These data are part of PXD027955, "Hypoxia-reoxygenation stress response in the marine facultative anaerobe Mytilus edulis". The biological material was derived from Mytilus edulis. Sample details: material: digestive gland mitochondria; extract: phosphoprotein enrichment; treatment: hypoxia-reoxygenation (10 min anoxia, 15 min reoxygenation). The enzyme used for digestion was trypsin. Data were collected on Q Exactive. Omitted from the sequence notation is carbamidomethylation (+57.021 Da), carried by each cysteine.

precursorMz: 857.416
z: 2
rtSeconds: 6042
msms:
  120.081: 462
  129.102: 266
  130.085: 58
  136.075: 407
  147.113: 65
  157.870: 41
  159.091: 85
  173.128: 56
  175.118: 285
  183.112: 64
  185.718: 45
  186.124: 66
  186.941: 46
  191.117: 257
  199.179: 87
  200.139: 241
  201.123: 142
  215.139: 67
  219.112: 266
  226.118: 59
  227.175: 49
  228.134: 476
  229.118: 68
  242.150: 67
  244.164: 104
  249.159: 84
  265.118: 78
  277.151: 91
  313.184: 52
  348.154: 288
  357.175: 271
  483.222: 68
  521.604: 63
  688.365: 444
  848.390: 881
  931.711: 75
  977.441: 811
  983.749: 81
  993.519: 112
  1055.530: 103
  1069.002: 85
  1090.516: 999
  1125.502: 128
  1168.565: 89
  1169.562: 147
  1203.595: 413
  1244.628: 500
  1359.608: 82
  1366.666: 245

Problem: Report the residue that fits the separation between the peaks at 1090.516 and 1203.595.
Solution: Gap of 113.079 observed, consistent with residue mass 113.084 for leucine or isoleucine (L/I).

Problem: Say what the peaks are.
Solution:
175.118  y1
688.365  y6
848.390  y7
977.441  y8
1090.516  y9
1203.595  y10
1366.666  y11
219.112  b2
348.154  b3
191.117  a2
199.179  internal LL-CO
201.123  internal EV-CO
227.175  internal LL
229.118  internal EV
249.159  internal YL-CO
277.151  internal YL
120.081  immonium F
136.075  immonium Y

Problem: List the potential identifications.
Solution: FAEYLLECPTSEVR (90%)

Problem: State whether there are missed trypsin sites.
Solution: There are none.